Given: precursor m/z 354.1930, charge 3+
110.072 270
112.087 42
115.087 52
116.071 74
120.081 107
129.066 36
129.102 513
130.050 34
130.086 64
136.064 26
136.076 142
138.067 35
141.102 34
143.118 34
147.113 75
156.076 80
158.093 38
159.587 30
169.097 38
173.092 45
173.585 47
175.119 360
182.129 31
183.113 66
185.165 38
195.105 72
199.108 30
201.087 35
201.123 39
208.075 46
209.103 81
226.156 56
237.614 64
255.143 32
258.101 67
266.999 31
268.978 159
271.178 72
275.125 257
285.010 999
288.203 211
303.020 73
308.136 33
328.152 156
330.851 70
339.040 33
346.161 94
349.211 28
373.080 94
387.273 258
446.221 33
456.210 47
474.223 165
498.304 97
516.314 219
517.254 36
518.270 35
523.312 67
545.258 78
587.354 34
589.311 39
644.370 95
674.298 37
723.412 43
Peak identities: 110.07 is imm. H, 112.09 is imm. R-NH3, 129.07 is int. AG, 138.07 is b2++, 158.09 is y1-NH3, 173.09 is int. AE-CO, 173.59 is b3++, 175.12 is y1, 201.09 is int. AE, 209.10 is b4++, 237.61 is b5++, 271.18 is y2-NH3, 275.13 is b2, 288.20 is y2, 328.15 is b3-H2O, 346.16 is b3, 387.27 is y3, 456.21 is b5-H2O, 474.22 is b5, 498.30 is y4-H2O, 516.31 is y4, 545.26 is b6, 587.35 is y5, 644.37 is y6, 674.30 is b7
Best hit: HHAAGAEVIR (secure)
Mods: none
Calculated monoisotopic mass: 1059.5574 Da
Precursor mass error: -0.2 ppm
Cleavages seen: 8 of 9
Precursor neutral mass: 1059.557 Da

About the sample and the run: Protein cleavage by trypsin. Fragmentation was carried out by HCD, with Q Exactive as the instrument.